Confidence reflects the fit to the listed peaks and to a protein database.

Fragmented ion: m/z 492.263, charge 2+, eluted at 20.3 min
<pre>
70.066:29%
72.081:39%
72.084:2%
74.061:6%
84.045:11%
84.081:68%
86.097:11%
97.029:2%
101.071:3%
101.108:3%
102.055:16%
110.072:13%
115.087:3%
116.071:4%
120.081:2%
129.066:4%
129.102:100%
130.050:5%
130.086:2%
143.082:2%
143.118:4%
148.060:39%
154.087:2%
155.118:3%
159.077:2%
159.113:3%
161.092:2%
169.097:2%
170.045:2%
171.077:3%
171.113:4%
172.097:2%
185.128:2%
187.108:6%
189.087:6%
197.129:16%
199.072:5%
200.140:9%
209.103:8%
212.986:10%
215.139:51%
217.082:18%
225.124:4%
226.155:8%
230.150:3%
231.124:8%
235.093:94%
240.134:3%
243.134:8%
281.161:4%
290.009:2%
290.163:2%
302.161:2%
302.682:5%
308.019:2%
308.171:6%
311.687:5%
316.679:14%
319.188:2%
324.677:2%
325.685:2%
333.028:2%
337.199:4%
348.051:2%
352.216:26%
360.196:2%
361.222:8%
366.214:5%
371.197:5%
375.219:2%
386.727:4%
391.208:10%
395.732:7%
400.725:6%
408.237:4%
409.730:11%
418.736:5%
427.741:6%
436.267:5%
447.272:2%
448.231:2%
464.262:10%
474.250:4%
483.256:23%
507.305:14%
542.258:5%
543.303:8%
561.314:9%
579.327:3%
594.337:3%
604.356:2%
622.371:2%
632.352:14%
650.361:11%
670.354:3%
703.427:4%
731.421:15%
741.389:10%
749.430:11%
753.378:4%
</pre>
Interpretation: ELAKHAVSE (0.99)
Modified residues: none | Elemental formula: C42H70N12O15 | Calculated monoisotopic mass: 982.5084 Da | Intensity explained: 62% | Bonds covered: 8 of 8 | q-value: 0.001 | Neutral mass: 982.511 Da
Annotated peaks:
| m/z | ion |
|---|---|
| 72.08 | imm V |
| 84.05 | imm E-H2O |
| 84.08 | imm K-NH3 |
| 86.10 | imm L/I |
| 101.11 | imm K |
| 102.06 | a1 |
| 110.07 | imm H |
| 130.05 | y1-H2O |
| 143.12 | int AV-CO |
| 148.06 | y1 |
| 159.11 | int VS-CO |
| 169.10 | int VS-H2O |
| 171.11 | int AV |
| 185.13 | int LA |
| 187.11 | int VS |
| 200.14 | int AK |
| 209.10 | int HA |
| 215.14 | a2 |
| 217.08 | y2-H2O |
| 225.12 | b2-H2O |
| 235.09 | y2 |
| 243.13 | b2 |
| 281.16 | b5-H2O^2+ |
| 290.16 | b5^2+ |
| 308.17 | int HAV |
| 316.68 | b6-H2O^2+ |
| 325.69 | b6^2+ |
| 337.20 | int AKH |
| 366.21 | b7-H2O^2+ |
| 371.20 | y7^2+ |
| 375.22 | b7^2+ |
| 408.24 | int AKHA |
| 409.73 | b8-H2O^2+ |
| 418.74 | b8^2+ |
| 427.74 | y8^2+ |
| 436.27 | int KHAV |
| 483.26 | p-H2O^2+ |
| 542.26 | y5 |
| 561.31 | b5-H2O |
| 579.33 | b5 |
| 622.37 | a6 |
| 632.35 | b6-H2O |
| 650.36 | b6 |
| 670.35 | y6 |
| 731.42 | b7-H2O |
| 741.39 | y7 |
| 749.43 | b7 |

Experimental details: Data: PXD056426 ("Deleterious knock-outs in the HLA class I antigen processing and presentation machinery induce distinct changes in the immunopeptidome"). The sample was sourced from Homo sapiens. No protease was added before measurement. The mass spectrometer used was Q Exactive HF, with HCD as the fragmentation method.